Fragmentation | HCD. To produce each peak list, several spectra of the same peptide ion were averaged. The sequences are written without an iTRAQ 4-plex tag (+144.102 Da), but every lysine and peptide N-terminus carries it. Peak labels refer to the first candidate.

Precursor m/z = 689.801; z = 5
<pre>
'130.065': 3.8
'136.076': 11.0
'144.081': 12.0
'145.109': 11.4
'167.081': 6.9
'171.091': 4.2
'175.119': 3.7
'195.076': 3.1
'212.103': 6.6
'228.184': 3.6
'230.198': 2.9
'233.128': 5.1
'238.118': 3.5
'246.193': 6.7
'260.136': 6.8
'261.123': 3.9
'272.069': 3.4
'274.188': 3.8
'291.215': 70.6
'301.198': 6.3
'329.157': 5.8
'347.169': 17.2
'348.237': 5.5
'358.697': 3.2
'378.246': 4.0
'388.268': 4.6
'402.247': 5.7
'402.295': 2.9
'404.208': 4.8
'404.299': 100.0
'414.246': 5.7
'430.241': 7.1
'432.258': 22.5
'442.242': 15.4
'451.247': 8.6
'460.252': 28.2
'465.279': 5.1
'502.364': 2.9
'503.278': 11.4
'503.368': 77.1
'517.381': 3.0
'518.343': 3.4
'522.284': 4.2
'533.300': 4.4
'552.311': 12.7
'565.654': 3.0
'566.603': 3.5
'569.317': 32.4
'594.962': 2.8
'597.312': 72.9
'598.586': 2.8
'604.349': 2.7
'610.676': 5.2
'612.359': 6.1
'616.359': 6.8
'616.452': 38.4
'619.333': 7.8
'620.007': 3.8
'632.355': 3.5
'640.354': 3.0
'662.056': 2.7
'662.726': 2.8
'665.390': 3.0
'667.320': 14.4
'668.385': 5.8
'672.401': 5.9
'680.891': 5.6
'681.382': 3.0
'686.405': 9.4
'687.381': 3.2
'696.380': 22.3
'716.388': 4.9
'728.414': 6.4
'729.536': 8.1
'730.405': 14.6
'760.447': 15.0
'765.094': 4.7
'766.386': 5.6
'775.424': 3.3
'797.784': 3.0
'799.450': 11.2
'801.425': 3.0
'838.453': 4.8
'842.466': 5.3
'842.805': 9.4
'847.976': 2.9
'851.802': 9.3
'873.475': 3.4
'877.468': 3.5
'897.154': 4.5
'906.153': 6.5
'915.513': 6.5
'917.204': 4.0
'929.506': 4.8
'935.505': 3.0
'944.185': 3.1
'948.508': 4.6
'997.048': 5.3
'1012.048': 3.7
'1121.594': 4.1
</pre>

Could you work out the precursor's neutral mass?
Evaluating 5 × (m/z − 1.00728) gives 3443.969 Da.

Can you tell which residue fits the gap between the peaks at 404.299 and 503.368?
With a residue mass of 99.068, valine (V) matches the gap of 99.069.

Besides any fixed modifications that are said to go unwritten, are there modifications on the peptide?
Negative.

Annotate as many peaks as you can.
[(291.215, "y1 +K"), (404.299, "y2 +L"), (503.368, "y3 +V"), (616.452, "y4 +I"), (729.536, "y5 +L"), (917.204, "y19^3"), (260.136, "b1 +D"), (347.169, "b2 +S"), (460.252, "b3 +I"), (597.312, "b4 +H"), (696.380, "b5 +V"), (728.414, "b10^2"), (765.094, "b16^3"), (851.802, "b18^3 +PY"), (906.153, "b19^3 +Y"), (274.188, "y1-NH3"), (329.157, "b2-H2O"), (442.242, "b3-H2O"), (775.424, "b6-H2O"), (432.258, "a3"), (569.317, "a4"), (668.385, "a5"), (212.103, "internal-PN"), (233.128, "internal-PY-CO"), (261.123, "internal-PY"), (612.359, "internal-KPQN"), (760.447, "internal-PNIYK"), (838.453, "internal-PQNKPE"), (136.076, "imm. Y"), (145.109, "whole tag")]

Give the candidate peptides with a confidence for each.
DSIHVPNIYKPQNKPEPYYLIVLK
Est. probability: 0.99